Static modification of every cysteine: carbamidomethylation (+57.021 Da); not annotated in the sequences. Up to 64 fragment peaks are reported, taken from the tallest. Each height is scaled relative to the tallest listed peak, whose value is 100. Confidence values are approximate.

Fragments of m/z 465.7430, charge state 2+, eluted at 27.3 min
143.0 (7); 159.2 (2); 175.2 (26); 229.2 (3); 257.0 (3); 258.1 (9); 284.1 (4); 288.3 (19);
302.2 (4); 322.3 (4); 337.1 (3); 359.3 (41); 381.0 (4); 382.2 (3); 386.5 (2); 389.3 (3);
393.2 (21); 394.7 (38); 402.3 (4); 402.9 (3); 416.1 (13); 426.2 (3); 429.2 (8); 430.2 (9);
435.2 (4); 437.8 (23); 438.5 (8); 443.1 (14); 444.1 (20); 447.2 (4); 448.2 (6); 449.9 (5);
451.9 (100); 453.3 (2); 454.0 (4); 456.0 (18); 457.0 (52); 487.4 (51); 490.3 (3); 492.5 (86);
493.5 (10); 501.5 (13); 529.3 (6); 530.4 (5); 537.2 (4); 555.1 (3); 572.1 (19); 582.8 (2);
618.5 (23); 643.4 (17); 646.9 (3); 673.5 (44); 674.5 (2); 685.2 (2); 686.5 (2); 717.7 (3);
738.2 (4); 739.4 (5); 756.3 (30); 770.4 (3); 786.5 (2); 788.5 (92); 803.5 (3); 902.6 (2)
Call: AADWQAIR - very high
Calculated mass: 929.4719 Da; Bond coverage: 7 of 7; Observed mass: 929.471 Da; Order not fixed by the main ion series: none
Fragment ions:
b2	143.0
immonium W	159.2
y1	175.2
b3	258.1
y2	288.3
y3	359.3
y6++	394.7
a4	416.1
b4-H2O	426.2
y7++	430.2
b4	444.1
prec-H2O++	457.0
y4	487.4
b5-NH3	555.1
b5	572.1
b6	643.4
y5	673.5
y5 isotope	674.5
b7-NH3	739.4
b7	756.3
y6-H2O	770.4
y6	788.5

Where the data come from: The sample originates from Verticillium longisporum. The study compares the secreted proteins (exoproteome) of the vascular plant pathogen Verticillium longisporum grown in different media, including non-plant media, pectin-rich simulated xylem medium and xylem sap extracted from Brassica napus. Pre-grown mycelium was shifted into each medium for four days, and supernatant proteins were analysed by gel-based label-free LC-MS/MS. Protease for the digest: trypsin. Spectra were recorded on LTQ Orbitrap Velos using CID fragmentation. Fragment tolerance: 0.5 m/z.